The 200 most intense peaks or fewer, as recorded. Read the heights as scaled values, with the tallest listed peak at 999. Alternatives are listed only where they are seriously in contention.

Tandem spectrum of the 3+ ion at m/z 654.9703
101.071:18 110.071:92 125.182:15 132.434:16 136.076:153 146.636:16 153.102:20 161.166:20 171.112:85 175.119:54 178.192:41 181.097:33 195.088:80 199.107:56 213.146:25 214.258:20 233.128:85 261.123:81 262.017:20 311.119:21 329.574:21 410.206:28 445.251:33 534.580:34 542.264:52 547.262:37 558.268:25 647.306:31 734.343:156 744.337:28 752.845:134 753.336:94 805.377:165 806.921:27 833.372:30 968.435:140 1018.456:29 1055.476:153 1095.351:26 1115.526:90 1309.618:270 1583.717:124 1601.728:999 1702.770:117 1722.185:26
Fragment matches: 101.071 (imm Q), 110.071 (imm H), 136.076 (imm Y), 171.112 (internal PT-CO), 175.119 (y1), 181.097 (internal PT-H2O), 199.107 (internal PT), 233.128 (a2), 261.123 (b2), 534.580 (y15³⁺), 542.264 (y5-H2O), 547.262 (internal PPSQH), 647.306 (y6), 734.343 (y7), 744.337 (y14-NH3²⁺), 752.845 (y14²⁺), 805.377 (y8), 968.435 (y9), 1055.476 (y10), 1583.717 (y15-H2O), 1601.728 (y15), 1702.770 (y16)
Proposed sequence: YPTPPSQHSYASSNAAER
Confidence: very high, 99%
Modified residues: none
Calculated monoisotopic mass: 1961.8868 Da
Mass error: +1.2 ppm
Intensity explained: 74%
Neutral mass: 1961.889 Da

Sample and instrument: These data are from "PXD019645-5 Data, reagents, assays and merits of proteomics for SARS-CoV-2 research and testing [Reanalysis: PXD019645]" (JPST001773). Proteins were cut into peptides with trypsin. The mass spectrometer was Orbitrap Fusion Lumos.